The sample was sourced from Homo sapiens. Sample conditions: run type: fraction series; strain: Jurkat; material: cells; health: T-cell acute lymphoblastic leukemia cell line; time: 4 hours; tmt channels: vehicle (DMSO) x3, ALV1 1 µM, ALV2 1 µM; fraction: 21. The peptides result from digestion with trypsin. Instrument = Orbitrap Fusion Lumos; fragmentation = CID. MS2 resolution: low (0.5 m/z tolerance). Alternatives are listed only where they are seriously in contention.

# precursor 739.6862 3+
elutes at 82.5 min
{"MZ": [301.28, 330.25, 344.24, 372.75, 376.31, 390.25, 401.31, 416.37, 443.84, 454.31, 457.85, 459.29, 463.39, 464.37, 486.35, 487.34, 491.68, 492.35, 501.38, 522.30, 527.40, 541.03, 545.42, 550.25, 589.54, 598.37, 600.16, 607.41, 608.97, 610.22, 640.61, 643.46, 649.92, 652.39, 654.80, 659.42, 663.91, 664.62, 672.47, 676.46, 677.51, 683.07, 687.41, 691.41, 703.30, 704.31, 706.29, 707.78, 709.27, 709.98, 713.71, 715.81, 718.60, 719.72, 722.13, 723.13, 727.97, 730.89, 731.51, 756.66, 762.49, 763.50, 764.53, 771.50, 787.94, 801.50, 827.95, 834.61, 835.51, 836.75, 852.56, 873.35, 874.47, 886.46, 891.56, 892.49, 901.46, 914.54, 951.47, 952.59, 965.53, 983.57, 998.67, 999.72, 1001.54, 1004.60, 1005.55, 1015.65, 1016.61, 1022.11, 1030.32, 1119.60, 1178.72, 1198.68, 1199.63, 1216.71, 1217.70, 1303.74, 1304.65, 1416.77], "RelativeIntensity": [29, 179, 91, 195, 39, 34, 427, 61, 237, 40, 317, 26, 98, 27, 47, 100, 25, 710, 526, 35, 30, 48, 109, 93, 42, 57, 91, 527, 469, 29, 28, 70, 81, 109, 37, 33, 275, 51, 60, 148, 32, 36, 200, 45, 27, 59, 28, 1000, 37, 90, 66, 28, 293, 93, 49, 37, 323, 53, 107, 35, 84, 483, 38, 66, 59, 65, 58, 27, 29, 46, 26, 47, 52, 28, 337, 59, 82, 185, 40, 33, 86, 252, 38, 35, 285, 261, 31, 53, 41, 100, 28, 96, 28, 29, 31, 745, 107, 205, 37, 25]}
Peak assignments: 344.24 b3 2+ | 372.75 b4 2+ | 390.25 b1 | 401.31 b5 2+ | 416.37 y3 | 457.85 b6 2+ | 501.38 b7 2+ | 522.30 a2 | 527.40 y4-H2O | 545.42 y4 | 550.25 b2 | 607.41 b9 2+ | 608.97 y10 2+ | 652.39 y11 2+ | 663.91 b10 2+ | 676.46 y5 | 677.51 y5 M+1 | 687.41 b3 | 727.97 b11 2+ | 762.49 b12-H2O 2+ | 763.50 y6 | 764.53 y6 M+1 | 771.50 b12 2+ | 801.50 b5 | 834.61 y15 2+ | 874.47 y7-NH3 | 891.56 y7 | 901.46 b14 2+ | 914.54 b6 or y16 2+ | 965.53 b15 2+ | 983.57 b7-H2O | 1001.54 b7 | 1004.60 y8 | 1005.55 y8 M+1 | 1022.11 b16 2+ | 1119.60 y9 | 1198.68 y10-H2O | 1216.71 y10 | 1217.70 y10 M+1 | 1303.74 y11 | 1304.65 y11 M+1 | 1416.77 y12
Peptide call: (tmt)-C(cam)C(cam)HGGLSPDLQSMEQIR [confident, 99%]
Mods: a TMT 6/10/11-plex tag on the N-terminus, carbamidomethylation on C1 and carbamidomethylation on C2
Molecular formula: C87[13C]4H150N27[15N]O30S3
Monoisotopic mass: 2216.0339 Da
Precursor error: +1.3 ppm
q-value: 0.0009
Order not shown by the fragments: none